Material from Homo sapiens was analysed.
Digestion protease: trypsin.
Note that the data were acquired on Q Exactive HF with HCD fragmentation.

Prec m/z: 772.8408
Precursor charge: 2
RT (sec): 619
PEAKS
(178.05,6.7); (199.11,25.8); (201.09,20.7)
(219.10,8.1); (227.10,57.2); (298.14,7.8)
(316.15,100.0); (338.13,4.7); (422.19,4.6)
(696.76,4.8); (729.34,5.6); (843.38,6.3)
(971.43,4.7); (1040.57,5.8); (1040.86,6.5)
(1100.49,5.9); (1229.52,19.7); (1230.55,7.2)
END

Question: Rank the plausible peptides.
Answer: TPKDESANQEEPEA, 0.99

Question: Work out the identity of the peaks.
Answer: 199.11 b2, 201.09 y2-H2O, 219.10 y2, 227.10 int. EP, 298.14 y3-H2O, 316.15 y3, 422.19 b8(2+), 729.34 b7, 843.38 b8, 971.43 b9, 1100.49 b10, 1229.52 b11